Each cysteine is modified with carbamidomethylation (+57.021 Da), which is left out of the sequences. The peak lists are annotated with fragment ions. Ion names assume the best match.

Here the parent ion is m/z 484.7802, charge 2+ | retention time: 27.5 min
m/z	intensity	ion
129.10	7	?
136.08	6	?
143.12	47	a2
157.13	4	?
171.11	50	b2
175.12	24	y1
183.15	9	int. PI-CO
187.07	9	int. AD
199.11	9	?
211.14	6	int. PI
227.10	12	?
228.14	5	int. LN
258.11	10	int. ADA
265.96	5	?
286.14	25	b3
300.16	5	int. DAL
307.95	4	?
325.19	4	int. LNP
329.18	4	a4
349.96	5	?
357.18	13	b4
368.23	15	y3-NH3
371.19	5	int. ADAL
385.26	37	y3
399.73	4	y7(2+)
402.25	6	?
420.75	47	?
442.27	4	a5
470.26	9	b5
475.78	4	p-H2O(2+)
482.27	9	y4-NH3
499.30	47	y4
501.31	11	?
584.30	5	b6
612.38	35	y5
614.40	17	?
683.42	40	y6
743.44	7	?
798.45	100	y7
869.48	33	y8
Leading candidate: VADALNPIR (prob. 99%)
Theoretical neutral mass: 967.5451 Da; Explained intensity: 80%; Backbone bonds with an ion: 7 of 8; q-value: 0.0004; Source protein: Uncharacterized protein DDB_G0290685 (DDB_G0290685, Q54G14); Neutral mass: 967.546 Da

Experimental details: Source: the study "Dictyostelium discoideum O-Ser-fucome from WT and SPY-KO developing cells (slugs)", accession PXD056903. Sample origin: Dictyostelium discoideum. Anti-FOS antibody bead immunoprecipitation from CHAPS lysate, elution with methylfucoside in urea, reduction, alkylation, LysC/trypsin digestion, C18 cleanup; nanoLC 75 min gradient, Q Exactive Plus, stepped HCD, top 20. Experimental condition: strain: AX3; genotype: wild type; treatment: immunoprecipitation with anti-O-Ser-fucose antibody; extract: anti-FOS immunoprecipitate. The protease here was trypsin. Spectra from Q Exactive Plus, fragmentation method HCD.